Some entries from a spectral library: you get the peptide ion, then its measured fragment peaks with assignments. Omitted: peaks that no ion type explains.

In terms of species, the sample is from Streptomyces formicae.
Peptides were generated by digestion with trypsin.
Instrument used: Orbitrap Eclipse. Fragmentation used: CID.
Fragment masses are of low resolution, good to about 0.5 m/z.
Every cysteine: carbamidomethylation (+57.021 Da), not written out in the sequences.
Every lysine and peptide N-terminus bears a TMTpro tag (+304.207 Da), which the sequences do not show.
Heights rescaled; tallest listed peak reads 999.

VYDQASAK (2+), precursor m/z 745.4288
376.3|86 "a1",
404.3|287 "b1",
451.3|173 "y1",
522.4|54 "y2",
539.4|15 "a2",
567.4|201 "b2",
568.2|21 "b2 iso1",
609.4|119 "y3",
610.4|28 "y3 iso1",
680.4|137 "y4",
681.3|67 "y4 iso1",
682.4|999 "b3",
683.4|136 "b3 iso1",
736.4|205 "prec-H2O++",
790.4|90 "y5-H2O",
791.5|188 "y5-NH3",
808.5|677 "y5",
809.4|115 "y5 iso1",
810.4|123 "b4",
881.4|66 "b5",
923.5|258 "y6",
924.5|37 "y6 iso1",
968.4|39 "b6",
1021.5|36 "b7-H2O",
1039.6|97 "b7",
1086.6|390 "y7",
1087.5|77 "y7 iso1"
Confidence: 99%